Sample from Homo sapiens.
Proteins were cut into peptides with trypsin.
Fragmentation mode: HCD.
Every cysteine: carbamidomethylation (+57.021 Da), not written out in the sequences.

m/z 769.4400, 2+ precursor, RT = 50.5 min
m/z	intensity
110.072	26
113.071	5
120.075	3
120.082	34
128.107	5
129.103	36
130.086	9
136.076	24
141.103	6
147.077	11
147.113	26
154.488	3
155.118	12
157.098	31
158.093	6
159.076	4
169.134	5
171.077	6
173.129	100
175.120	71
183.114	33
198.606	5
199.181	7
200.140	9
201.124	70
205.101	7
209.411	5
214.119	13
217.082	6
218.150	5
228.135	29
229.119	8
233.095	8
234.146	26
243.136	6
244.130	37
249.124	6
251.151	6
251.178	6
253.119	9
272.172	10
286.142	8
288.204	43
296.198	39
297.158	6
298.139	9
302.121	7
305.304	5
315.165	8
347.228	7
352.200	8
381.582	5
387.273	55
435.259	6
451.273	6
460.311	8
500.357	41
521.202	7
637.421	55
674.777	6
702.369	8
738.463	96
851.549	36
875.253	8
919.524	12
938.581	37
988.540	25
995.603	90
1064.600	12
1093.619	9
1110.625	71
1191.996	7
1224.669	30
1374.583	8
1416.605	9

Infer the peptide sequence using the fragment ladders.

The neutral mass calculated from the precursor m/z 769.4400 and charge 2+ is 1536.865 Da.

y ladder (C-terminus first), start = water + proton (19.018):
y1 175.120: +156.102 = R
y2 288.204: +113.084 = L/I
y3 387.273: +99.069 = V
y4 500.357: +113.084 = L/I
y5 637.421: +137.064 = H
y6 738.463: +101.042 = T
y7 851.549: +113.086 = L/I
y8 938.581: +87.032 = S
y9 995.603: +57.022 = G
y10 1110.625: +115.022 = tentatively D
y11 1224.669: +114.044 = N
How far from the last y ion to MH+? 313.20 = a gap of unknown composition

So far the sequence reads [gap 313.20]N[gap 115.022]GSLTHLVLR, with masses in place of the unread parts. I and L are not distinguished.

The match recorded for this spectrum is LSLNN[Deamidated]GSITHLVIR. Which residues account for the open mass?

Gap 313.20 -> LSL (313.200)
Gap 115.022 -> N[Deamidated] (115.027)
Its calculated mass is 1536.862 Da, and the precursor gives 1536.865.

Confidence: 99%
Labelled peaks:
a2: 173.129
y6: 738.463
y9: 995.603
y1: 175.120
y10: 1110.625
b2: 201.124
y3: 387.273
y5: 637.421
y2: 288.204
y4: 500.357
b3-H2O: 296.198
y8: 938.581
y7: 851.549
b2-H2O: 183.114
y11: 1224.669
LN internal: 228.135
imm H: 110.072
LN-CO internal: 200.140
SLN internal: 315.165
ITH internal: 352.200
y1-NH3: 158.093
SLN-H2O internal: 297.158
HL internal: 251.151